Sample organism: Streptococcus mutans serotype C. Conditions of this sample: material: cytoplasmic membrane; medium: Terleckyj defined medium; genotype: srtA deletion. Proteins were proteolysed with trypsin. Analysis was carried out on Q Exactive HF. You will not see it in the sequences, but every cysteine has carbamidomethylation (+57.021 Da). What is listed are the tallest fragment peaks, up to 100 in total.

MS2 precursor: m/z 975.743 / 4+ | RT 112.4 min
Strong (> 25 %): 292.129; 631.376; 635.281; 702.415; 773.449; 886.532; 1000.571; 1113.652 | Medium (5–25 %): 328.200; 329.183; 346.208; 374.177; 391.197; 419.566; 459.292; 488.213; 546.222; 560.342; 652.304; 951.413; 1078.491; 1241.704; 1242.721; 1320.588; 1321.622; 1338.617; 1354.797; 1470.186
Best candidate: QYVNFMNAQLGINKTYDDTSNQLQLNIAAATIQAK, probable, 90%
PTMs: none
Molecular formula: C170H271N47O56S
Calculated monoisotopic mass: 3898.9524 Da
Share of listed intensity explained: 88%
Bond coverage: 14 of 34
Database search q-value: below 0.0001
Precursor neutral mass: 3898.943 Da
Residues the ladder does not order: Q1-Y2, N4-F5, M6-Q22, Q33-K35
Identified fragments:
b2: 292.129
y3-NH3: 329.183
y3: 346.208
b3-NH3: 374.177
b3: 391.197
y4: 459.292
b4-NH3: 488.213
y5: 560.342
y6: 631.376
b5-NH3: 635.281
b5: 652.304
y7: 702.415
y8: 773.449
y9: 886.532
b8-NH3: 951.413
y10: 1000.571
b9-H2O: 1078.491
y11: 1113.652
y12: 1241.704
b23-NH3++: 1321.622
y13: 1354.797